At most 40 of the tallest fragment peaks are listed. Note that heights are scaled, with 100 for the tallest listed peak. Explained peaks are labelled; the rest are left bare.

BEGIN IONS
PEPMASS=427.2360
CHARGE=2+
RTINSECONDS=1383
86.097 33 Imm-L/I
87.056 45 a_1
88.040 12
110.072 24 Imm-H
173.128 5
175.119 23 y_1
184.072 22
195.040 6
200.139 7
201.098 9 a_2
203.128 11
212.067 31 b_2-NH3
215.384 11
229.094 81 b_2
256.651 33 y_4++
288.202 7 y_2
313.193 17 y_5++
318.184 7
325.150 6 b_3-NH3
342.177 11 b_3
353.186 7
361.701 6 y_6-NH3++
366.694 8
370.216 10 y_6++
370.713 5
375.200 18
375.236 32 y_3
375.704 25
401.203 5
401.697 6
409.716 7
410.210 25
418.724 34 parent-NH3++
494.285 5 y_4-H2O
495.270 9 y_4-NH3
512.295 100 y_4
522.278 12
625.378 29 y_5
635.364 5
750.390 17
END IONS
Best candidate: NNIHSLR
Conf.: secure
Competing matches: none close
Modified residues: none | Precursor mass error: +1.0 ppm | Species: Saccharomyces cerevisiae | Measured neutral mass: 852.457 Da | Cleavage: one end was not made by the enzyme | Order not shown by the fragments: none

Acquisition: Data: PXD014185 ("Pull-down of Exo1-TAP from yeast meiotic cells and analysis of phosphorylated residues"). The sample was taken from Saccharomyces cerevisiae. Experimental condition: strain: VBD2070; material: meiotic cells; genotype: ndt80 deletion, Exo1-TAP, inducible CDC5; treatment: CDC5 induction; time: 8 h 15 min in meiosis (1 h 15 min after CDC5 induction); medium: sporulation medium; extract: Exo1-TAP pull-down, excised gel band. Digestion: trypsin. Acquisition details: instrument Q Exactive HF-X, fragmentation HCD.